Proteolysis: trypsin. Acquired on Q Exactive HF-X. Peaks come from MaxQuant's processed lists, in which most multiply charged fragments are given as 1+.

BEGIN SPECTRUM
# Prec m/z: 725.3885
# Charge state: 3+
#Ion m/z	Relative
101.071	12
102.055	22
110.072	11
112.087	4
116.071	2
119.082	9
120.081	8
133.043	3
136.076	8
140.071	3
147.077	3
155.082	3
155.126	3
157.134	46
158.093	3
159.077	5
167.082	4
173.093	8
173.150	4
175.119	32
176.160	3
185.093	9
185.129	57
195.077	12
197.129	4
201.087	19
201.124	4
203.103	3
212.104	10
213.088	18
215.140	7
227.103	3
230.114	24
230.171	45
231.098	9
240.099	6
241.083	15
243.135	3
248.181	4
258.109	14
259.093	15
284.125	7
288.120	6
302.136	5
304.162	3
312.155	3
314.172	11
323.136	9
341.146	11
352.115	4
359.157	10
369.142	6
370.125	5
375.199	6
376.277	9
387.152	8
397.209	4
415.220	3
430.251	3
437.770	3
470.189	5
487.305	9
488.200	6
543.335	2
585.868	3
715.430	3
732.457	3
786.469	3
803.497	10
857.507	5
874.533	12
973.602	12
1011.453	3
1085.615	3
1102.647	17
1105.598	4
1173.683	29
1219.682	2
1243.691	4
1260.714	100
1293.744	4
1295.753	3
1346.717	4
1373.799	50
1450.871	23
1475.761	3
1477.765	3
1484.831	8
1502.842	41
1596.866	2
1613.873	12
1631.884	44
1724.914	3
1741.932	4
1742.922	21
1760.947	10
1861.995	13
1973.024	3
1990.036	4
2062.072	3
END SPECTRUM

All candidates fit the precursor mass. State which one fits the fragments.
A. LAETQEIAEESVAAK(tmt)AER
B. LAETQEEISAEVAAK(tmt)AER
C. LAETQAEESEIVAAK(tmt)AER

Final answer: B, LAETQEEISAEVAAK(tmt)AER. The b and y ions that match come to 15 for A, 19 for B and 14 for C.

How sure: 99%
Annotation:
ion	m/z
immonium Q	101.071
immonium E	102.055
immonium R-NH3	112.087
a2	157.134
y1-NH3	158.093
internal SA	159.077
internal AE-CO	173.093
y1	175.119
b2	185.129
internal AE	201.087
internal IS	201.124
internal ET-CO	203.103
internal TQ-H2O	212.104
internal ET-H2O	213.088
internal EI-CO	215.140
internal TQ	230.114
tag ion	230.171
internal ET	231.098
internal QE-H2O	240.099
internal EE-H2O	241.083
internal EI	243.135
internal QE	258.109
internal EE	259.093
internal AET-H2O	284.125
internal SAE	288.120
internal AET	302.136
y2	304.162
b3	314.172
internal ETQ-H2O	341.146
internal ETQ	359.157
internal QEE-H2O	369.142
y3	375.199
internal QEE	387.152
b4-H2O	397.209
b4	415.220
y6 2+	437.770
y7 2+	487.305
internal ETQE	488.200
y4-NH3	715.430
y4	732.457
y5-NH3	786.469
y5	803.497
y6-NH3	857.507
y6	874.533
y7	973.602
y8-NH3	1085.615
y8	1102.647
y9	1173.683
y10-NH3	1243.691
y10	1260.714
y11	1373.799
y12-H2O	1484.831
y12	1502.842
y13-H2O	1613.873
y13	1631.884
y14-H2O	1741.932
y14-NH3	1742.922
y16-NH3	1973.024
y16	1990.036